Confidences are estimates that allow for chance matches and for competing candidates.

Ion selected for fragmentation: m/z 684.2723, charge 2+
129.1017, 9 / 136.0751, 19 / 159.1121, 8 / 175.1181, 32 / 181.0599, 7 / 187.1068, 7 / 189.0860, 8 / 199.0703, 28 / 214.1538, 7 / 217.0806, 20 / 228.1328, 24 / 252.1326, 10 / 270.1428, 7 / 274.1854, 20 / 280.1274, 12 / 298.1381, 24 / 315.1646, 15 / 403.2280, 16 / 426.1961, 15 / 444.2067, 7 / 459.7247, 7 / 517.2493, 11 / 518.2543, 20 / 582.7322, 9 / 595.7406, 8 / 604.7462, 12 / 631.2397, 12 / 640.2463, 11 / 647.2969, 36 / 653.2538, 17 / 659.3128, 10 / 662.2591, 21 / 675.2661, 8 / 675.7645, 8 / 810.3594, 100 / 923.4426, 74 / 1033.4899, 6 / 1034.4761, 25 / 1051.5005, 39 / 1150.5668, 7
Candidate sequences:
- DTLPEDTGYYR + a calcium ion in place of two protons (+37.947 Da) (site open), probability 0.40
Neutral mass: 1366.530 Da
Annotation: 175.1181 = y(1), 659.3128 = y(5), 217.0806 = b(2), 199.0703 = b(2)-18, 189.0860 = a(2), 675.2661 = precursor-18^2, 675.7645 = precursor-17^2, 136.0751 = Imm-Y

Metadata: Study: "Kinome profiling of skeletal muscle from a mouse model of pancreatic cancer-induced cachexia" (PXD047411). The sample was sourced from Mus musculus. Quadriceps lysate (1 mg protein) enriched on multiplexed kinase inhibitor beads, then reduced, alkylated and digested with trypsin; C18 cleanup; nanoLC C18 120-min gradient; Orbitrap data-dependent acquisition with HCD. The sample: strain: C57BL/6J; material: quadriceps muscle; extract: multiplexed kinase inhibitor bead enrichment. For digestion, trypsin was used. The spectra come from Q Exactive HF, and fragmentation was by HCD.